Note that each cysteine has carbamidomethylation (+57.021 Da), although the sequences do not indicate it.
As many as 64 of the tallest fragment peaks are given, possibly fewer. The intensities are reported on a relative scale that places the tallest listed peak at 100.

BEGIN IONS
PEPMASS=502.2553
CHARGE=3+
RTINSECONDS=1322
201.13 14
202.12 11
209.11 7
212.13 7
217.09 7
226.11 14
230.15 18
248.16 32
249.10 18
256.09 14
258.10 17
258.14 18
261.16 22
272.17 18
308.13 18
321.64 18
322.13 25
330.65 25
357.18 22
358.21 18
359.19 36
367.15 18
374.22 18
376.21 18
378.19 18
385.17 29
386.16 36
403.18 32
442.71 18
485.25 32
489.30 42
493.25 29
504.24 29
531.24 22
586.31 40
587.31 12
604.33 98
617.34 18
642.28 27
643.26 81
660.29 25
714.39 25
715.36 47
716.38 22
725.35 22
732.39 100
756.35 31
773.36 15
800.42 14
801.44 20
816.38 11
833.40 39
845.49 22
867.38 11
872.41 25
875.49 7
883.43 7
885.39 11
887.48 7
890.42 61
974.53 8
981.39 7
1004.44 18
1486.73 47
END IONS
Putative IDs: {"QHHQELQDLQTK": 0.99}
PTMs: none | Molecular formula: C63H101N21O22 | Theoretical neutral mass: 1503.7430 Da | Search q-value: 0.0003 | Precursor neutral mass: 1503.744 Da | Order taken from the database: Q1-H3, L9-Q10, T11-K12
What each peak is: y2-H2O at 230.15; y2 at 248.16; b2-NH3 at 249.10; b5-H2O(2+) at 321.64; b5-NH3(2+) at 322.13; b5(2+) at 330.65; LQD internal at 357.18; y3-H2O at 358.21; y3-NH3 at 359.19; b3-H2O at 385.17; b3-NH3 at 386.16; b3 at 403.18; y4 at 489.30; b4 at 531.24; y5-H2O at 586.31; y5-NH3 at 587.31; y5 at 604.33; b5-H2O at 642.28; b5-NH3 at 643.26; b5 at 660.29; y6-H2O at 714.39; y6-NH3 at 715.36; y6 at 732.39; b6-NH3 at 756.35; b6 at 773.36; y7 at 845.49; b7-H2O at 883.43; y8 at 974.53

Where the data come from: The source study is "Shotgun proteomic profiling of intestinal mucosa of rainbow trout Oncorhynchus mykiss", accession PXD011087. The sample was taken from Oncorhynchus mykiss. Recorded for this sample: material: posterior intestinal mucosa; treatment: Yersinia ruckeri biotype 2 (A7959-11) bath exposure; time: 3 days post exposure; extract: FASP tryptic digest. The proteins had been digested by trypsin. The instrument in this experiment was TripleTOF 5600.